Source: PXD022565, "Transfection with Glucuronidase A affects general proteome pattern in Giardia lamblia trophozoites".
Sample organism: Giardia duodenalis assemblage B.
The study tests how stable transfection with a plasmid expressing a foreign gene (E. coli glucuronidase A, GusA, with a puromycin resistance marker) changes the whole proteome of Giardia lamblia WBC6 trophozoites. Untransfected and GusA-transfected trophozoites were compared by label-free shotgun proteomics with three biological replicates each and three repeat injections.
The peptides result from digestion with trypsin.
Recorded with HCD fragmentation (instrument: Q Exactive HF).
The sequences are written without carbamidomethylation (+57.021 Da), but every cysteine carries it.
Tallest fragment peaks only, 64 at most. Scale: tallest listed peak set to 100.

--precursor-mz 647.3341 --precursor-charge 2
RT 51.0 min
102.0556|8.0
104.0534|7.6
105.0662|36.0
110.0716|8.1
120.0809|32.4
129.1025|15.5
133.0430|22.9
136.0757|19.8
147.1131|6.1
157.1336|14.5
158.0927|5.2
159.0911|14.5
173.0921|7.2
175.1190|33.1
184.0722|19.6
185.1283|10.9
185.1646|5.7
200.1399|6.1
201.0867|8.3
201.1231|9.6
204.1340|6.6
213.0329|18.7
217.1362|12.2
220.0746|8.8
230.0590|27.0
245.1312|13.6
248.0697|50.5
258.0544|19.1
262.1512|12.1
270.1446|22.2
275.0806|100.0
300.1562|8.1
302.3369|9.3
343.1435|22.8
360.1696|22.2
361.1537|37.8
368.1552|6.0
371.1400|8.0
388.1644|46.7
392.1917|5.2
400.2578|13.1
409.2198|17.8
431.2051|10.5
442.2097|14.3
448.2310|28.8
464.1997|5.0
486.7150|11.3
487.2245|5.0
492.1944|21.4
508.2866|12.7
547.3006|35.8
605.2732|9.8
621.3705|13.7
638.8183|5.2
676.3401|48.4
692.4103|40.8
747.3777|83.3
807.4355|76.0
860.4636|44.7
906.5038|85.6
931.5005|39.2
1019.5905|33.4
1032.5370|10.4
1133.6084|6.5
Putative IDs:
- CNIVDALVSFR	0.99
Modifications: only the fixed ones; Chemical formula: C56H92N16O17S; Precursor error: -0.8 ppm; Intensity explained: 43%; Bonds covered: 8 of 10; Species: Giardia duodenalis; Stretches of unproven order: C1-N2, S9-F10
Marked peaks:
102.0556|8.0 n/a
104.0534|7.6 n/a
105.0662|36.0 n/a
110.0716|8.1 n/a
120.0809|32.4 immonium F
129.1025|15.5 n/a
133.0430|22.9 a1
136.0757|19.8 n/a
147.1131|6.1 n/a
157.1336|14.5 int AL-CO
158.0927|5.2 y1-NH3
159.0911|14.5 n/a
173.0921|7.2 n/a
175.1190|33.1 y1
184.0722|19.6 n/a
185.1283|10.9 int AL
185.1646|5.7 n/a
200.1399|6.1 n/a
201.0867|8.3 n/a
201.1231|9.6 n/a
204.1340|6.6 n/a
213.0329|18.7 n/a
217.1362|12.2 n/a
220.0746|8.8 n/a
230.0590|27.0 n/a
245.1312|13.6 n/a
248.0697|50.5 n/a
258.0544|19.1 b2-NH3
262.1512|12.1 n/a
270.1446|22.2 n/a
275.0806|100.0 b2
300.1562|8.1 int DAL
302.3369|9.3 n/a
343.1435|22.8 n/a
360.1696|22.2 a3
361.1537|37.8 n/a
368.1552|6.0 n/a
371.1400|8.0 b3-NH3
388.1644|46.7 b3
392.1917|5.2 y3-NH3
400.2578|13.1 n/a
409.2198|17.8 y3
431.2051|10.5 n/a
442.2097|14.3 n/a
448.2310|28.8 n/a
464.1997|5.0 n/a
486.7150|11.3 n/a
487.2245|5.0 n/a
492.1944|21.4 n/a
508.2866|12.7 y4
547.3006|35.8 n/a
605.2732|9.8 n/a
621.3705|13.7 y5
638.8183|5.2 p-NH3++
676.3401|48.4 n/a
692.4103|40.8 y6
747.3777|83.3 n/a
807.4355|76.0 y7
860.4636|44.7 n/a
906.5038|85.6 y8
931.5005|39.2 n/a
1019.5905|33.4 y9
1032.5370|10.4 n/a
1133.6084|6.5 n/a